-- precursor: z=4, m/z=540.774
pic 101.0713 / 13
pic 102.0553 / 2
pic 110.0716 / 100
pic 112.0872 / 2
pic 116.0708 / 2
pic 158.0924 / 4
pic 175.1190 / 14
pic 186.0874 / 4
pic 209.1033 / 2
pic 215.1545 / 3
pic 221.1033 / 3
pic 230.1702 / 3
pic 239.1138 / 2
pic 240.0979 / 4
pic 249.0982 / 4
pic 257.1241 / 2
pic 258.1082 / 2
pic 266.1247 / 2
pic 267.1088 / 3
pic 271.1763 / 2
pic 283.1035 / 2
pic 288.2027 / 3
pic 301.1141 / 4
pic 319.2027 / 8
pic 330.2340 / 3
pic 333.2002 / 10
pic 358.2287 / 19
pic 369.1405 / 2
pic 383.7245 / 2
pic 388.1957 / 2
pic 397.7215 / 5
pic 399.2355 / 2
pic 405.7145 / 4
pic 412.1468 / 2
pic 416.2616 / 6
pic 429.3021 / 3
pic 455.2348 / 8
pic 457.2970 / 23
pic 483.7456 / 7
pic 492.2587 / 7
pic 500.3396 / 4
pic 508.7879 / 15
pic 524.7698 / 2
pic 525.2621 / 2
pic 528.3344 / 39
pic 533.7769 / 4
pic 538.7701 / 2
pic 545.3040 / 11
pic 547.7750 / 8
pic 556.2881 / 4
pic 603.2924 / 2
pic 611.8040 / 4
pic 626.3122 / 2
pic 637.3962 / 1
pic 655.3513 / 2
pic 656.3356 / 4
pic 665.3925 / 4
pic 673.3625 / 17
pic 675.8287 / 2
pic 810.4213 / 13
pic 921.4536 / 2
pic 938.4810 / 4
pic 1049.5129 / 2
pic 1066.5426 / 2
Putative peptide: [TMT6plex]-QVAHEDGQQQHQEQLR, high
Elemental formula: C86[13C]4H143N30[15N]O31
Theoretical neutral mass: 2159.0671 Da
Matched intensity: 88%
Cleavages seen: 15 of 15
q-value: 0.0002
Measured neutral mass: 2159.067 Da
Residues whose order the peaks leave open: none
What each peak is: 101.0713 is imm Q; 102.0553 is imm E; 110.0716 is imm H; 112.0872 is imm R-NH3; 158.0924 is y1-NH3; 175.1190 is y1; 186.0874 is int(GQ); 209.1033 is int(AH); 230.1702 is whole tag; 239.1138 is int(HE-CO); 240.0979 is int(QE-H2O); 249.0982 is int(HE-H2O); 257.1241 is int(QQ); 258.1082 is int(QE); 266.1247 is int(QH); 267.1088 is int(HE); 271.1763 is y2-NH3; 288.2027 is y2; 301.1141 is int(DGQ); 330.2340 is a1; 333.2002 is b4 2+; 358.2287 is b1; 397.7215 is b5 2+; 399.2355 is y3-NH3; 405.7145 is y6 2+; 416.2616 is y3; 429.3021 is a2; 455.2348 is b6 2+; 457.2970 is b2; 483.7456 is b7 2+; 500.3396 is a3; 524.7698 is y8-H2O 2+; 525.2621 is y8-NH3 2+; 528.3344 is b3; 533.7769 is y8 2+; 538.7701 is b8-H2O 2+; 545.3040 is y4; 547.7750 is b8 2+; 603.2924 is b9-NH3 2+; 611.8040 is b9 2+; 626.3122 is y10 2+; 637.3962 is a4; 655.3513 is y5-H2O; 656.3356 is y5-NH3; 665.3925 is b4; 673.3625 is y5; 675.8287 is b10 2+; 810.4213 is y6; 921.4536 is y7-NH3; 938.4810 is y7; 1049.5129 is y8-NH3; 1066.5426 is y8

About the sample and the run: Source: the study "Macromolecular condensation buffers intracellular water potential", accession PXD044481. Sample from Mus musculus. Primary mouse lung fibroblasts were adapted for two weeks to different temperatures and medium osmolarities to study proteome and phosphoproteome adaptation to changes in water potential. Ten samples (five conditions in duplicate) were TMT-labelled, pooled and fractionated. Recorded for this sample: material: primary lung fibroblasts; tmt channels: control, hypoosmotic, hyperosmotic, low temperature, high temperature (duplicates) mixed in one run. Digestion was done with trypsin. The instrument was Q Exactive, and the fragmentation method was HCD.